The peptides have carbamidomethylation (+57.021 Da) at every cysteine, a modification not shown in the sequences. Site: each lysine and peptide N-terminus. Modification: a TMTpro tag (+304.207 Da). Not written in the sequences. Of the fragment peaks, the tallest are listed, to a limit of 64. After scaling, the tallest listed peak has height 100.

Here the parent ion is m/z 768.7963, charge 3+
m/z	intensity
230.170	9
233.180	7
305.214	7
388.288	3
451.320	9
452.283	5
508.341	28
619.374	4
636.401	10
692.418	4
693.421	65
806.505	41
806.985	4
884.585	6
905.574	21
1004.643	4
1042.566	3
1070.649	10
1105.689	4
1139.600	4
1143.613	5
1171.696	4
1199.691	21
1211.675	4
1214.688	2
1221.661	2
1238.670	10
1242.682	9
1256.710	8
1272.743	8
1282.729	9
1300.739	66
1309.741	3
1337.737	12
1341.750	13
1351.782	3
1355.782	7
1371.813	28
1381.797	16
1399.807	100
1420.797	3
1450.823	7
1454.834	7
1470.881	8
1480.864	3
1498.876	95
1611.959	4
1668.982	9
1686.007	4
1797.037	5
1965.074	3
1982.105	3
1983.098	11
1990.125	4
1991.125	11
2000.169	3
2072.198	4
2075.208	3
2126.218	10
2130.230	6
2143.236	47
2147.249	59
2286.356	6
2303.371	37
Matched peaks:
y1 +K	451.32
y2 +G	508.34
y3 +Q	636.40
y4 +G	693.42
y5 +I	806.51
y6 +V	905.57
y7 +V	1004.64
y8 +T	1105.69
y11 +GEE	1420.80
b1 +F	452.28
b2 +K	884.59
b4 +GE	1070.65
b5 +E	1199.69
b6 +T	1300.74
b7 +V	1399.81
b8 +V	1498.88
b9 +I	1611.96
b10 +G	1668.98
b11 +Q	1797.04
y3-NH3	619.37
b6-H2O	1282.73
b7-H2O	1381.80
b8-H2O	1480.86
a5	1171.70
a6	1272.74
a7	1371.81
a8	1470.88
intact tag	305.21
Proposed peptides:
  FKGEETVVIGQGK - very strong, 99%
Modified residues: only the fixed ones | Formula: C86[13C]21H177N19[15N]6O29 | Theoretical neutral mass: 2303.3671 Da | Error: +0.0 ppm | Explained intensity: 64% | Cleavages seen: 11 of 12 | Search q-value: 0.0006 | Source protein: Kinesin heavy chain isoform 5C (Kif5c, P56536) | Species: Rattus norvegicus | Order not fixed by the main ion series: G3-E4

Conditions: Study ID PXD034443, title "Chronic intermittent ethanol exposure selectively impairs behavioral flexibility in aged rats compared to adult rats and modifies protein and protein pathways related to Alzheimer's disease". Sample organism: Rattus norvegicus. Sample details: material: hippocampus; time: aged (70 weeks old at start); tmt mix: ethanol gavage and water gavage rats; fraction: 11. Protease for the digest: trypsin. Instrument | Q Exactive HF.